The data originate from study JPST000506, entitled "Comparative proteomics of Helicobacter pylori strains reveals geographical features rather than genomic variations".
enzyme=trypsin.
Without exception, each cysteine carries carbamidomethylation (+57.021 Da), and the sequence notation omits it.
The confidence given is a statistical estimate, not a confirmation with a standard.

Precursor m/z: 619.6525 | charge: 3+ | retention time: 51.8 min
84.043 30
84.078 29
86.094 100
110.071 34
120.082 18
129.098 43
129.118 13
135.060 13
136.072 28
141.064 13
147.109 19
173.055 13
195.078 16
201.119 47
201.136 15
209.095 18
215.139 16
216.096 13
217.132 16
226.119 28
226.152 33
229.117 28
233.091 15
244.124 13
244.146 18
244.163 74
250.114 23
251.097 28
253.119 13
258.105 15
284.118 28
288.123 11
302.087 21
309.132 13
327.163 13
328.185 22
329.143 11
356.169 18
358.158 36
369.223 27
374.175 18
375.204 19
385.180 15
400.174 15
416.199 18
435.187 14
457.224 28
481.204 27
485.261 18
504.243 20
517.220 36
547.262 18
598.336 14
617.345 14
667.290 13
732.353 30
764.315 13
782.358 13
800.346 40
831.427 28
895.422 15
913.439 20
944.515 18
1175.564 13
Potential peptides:
1. N(+0.98)GDKTPDAILVDIEMPK, probability 98%
Precursor mass error: +6.4 ppm | Explained intensity: 52% | Bonds covered: 11 of 16
Peaks accounted for: imm. E-H2O = 84.043 | imm. K-NH3 = 84.078 | imm. L/I = 86.094 | y1-H2O+ = 129.098 | y1+ = 147.109 | b2+ = 173.055 | y2-H2O+ = 226.152 | y4-NH3++ = 244.124 | y2+ = 244.163 | b5-H2O++ = 250.114 | internal PDA = 284.118 | internal LVD = 328.185 | y6-NH3++ = 358.158 | internal IEM = 374.175 | y3+ = 375.204 | b9++ = 457.224 | y4+ = 504.243 | b5+ = 517.220 | y5+ = 617.345 | y6+ = 732.353 | b8-H2O+ = 782.358 | b8+ = 800.346 | y7+ = 831.427 | b9-H2O+ = 895.422 | b9+ = 913.439 | y8+ = 944.515